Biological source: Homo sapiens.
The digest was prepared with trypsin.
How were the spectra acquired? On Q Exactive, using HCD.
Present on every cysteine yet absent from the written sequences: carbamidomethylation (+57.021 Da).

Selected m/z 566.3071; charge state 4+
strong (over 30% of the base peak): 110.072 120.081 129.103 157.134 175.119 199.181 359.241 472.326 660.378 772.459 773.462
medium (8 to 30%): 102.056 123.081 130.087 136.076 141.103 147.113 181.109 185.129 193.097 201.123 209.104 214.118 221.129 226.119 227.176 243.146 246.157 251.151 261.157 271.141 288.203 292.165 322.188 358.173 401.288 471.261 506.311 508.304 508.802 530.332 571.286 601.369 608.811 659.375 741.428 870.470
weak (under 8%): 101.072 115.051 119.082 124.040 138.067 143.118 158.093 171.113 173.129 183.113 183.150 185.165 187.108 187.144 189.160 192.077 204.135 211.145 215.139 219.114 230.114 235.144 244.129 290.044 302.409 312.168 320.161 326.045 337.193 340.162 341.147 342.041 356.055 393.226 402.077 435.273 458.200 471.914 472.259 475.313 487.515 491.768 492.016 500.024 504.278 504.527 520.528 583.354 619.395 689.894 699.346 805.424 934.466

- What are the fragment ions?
  y1 +R (175.119); y2 +A (246.157); y3 +L (359.241); y4 +L (472.326); y5 +E (601.369); y7 +GM(ox) (805.424); y8 +E (934.466); b2 +LA (185.129); b3 +H (322.188); b4 +A (393.226); b5 +L (506.311); b6 +L (619.395); y1-NH3 (158.093); y5-H2O (583.354); y7-CH4SO (741.428); y8-CH4SO (870.470); a2 (157.134); HALL internal (435.273); immonium Q (101.072); immonium E (102.056); immonium H (110.072)

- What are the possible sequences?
  LAHALLHTQTK(gg)EGM(ox)ELLAR [secure]